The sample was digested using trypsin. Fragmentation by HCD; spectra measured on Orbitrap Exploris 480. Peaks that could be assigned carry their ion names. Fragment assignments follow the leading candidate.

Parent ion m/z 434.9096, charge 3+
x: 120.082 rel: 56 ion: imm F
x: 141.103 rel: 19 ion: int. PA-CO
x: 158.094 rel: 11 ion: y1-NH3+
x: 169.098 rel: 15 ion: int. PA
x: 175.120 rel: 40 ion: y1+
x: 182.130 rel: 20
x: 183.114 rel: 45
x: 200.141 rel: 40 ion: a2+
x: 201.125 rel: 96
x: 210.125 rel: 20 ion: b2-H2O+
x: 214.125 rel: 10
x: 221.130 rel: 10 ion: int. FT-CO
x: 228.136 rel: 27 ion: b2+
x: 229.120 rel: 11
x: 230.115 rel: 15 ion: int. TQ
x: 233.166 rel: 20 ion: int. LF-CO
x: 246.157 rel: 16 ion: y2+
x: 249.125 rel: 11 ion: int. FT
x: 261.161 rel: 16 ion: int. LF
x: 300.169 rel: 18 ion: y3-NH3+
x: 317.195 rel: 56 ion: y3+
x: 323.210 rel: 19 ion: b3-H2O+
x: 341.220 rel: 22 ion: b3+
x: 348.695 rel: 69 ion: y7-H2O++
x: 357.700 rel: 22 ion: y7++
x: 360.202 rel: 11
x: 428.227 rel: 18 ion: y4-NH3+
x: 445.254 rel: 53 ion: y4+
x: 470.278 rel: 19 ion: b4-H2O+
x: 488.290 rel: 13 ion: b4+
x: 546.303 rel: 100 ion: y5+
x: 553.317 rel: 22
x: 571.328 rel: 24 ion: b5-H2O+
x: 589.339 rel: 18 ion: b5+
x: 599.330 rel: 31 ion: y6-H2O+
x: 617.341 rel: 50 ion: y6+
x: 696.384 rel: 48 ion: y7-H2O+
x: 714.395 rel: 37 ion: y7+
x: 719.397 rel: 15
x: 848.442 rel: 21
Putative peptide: QVLFTPATQAAR
Assignment confidence: 0.99
Chemical formula: C58H95N17O17; Theoretical neutral mass: 1301.7092 Da; Mass error: -1.7 ppm; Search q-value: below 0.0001; Neutral mass: 1301.707 Da; Order taken from the database: Q1-V2